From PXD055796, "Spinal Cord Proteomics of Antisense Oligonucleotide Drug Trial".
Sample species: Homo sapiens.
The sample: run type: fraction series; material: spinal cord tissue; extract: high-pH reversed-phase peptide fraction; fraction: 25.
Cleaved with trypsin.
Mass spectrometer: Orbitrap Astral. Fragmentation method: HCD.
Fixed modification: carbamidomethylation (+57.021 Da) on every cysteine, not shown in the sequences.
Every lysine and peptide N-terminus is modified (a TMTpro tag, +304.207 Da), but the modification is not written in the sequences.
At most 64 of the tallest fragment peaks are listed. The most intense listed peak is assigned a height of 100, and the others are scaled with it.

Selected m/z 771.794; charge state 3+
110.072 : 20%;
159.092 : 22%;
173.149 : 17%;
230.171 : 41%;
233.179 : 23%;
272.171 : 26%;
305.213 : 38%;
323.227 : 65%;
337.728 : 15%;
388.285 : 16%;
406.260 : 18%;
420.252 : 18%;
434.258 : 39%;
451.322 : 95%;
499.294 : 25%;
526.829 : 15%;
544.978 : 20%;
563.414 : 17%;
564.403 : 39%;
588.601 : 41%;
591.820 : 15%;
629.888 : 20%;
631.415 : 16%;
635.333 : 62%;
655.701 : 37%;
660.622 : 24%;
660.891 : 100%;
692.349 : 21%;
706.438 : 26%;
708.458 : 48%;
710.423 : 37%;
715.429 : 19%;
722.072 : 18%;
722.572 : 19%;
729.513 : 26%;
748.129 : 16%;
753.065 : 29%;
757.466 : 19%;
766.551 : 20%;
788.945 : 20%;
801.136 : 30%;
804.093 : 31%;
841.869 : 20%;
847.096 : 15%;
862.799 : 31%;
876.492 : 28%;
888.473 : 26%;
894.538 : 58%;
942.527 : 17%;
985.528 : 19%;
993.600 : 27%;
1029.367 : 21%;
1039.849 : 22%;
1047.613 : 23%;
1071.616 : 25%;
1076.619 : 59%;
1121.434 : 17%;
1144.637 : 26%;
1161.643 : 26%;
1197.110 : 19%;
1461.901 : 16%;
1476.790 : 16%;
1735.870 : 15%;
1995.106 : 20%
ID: ESNGPVKVWGSIK, 99%
Mods: only the fixed ones
Chemical formula: C87[13C]21H176N20[15N]6O28
Theoretical neutral mass: 2312.3674 Da
Backbone bonds with an ion: 9 of 12
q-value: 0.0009
Protein match: Superoxide dismutase [Cu-Zn] (SOD1, P00441)
Location: 25-37
Assignments: b7(2+) at 660.891; y1 at 451.322; b3 at 635.333; y5 at 894.538; y4 at 708.458; y2 at 564.403; b1 at 434.258; tag ion at 305.213; b8(2+) at 710.423; y6 at 993.600; b6 at 888.473; Imm-W at 159.092; b4 at 692.349; a1 at 406.260